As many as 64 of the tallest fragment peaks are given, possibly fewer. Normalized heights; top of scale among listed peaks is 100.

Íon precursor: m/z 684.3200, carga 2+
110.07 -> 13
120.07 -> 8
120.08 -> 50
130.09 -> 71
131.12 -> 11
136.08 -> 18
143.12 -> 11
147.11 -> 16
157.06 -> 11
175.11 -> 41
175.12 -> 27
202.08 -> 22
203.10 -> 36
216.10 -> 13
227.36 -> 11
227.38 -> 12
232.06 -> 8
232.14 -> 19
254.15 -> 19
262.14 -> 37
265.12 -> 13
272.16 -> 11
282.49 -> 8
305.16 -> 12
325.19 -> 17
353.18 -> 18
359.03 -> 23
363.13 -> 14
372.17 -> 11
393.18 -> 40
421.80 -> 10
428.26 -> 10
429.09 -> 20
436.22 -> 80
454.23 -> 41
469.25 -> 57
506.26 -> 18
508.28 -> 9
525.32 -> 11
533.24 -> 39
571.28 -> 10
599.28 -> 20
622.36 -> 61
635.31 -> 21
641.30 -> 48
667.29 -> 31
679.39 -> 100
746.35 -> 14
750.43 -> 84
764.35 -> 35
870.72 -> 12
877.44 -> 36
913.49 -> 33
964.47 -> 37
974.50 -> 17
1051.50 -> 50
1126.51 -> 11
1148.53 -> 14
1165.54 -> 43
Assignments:
ion	m/z
y1	147.11
y2	262.14
y3	393.18
y4	506.26
y5	635.31
y6	764.35
y7	877.44
y8	964.47
y9	1051.50
y10	1165.54
b2	203.10
y1-NH3	130.09
a2	175.11
internal-LEE	372.17
Possible sequences:
#1 TTNSSLEEIMDK [0.99]
Chemical formula: C55H94N14O24S; Share of listed intensity explained: 31%; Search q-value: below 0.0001; Measured neutral mass: 1366.625 Da; Order not shown by the fragments: none

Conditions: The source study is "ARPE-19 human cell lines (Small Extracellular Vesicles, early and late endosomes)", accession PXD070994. Source species: Homo sapiens. Sample conditions: strain: ARPE-19; material: late endosomes; genotype: wild type. Protease used: trypsin. Spectra were acquired on Q Exactive HF.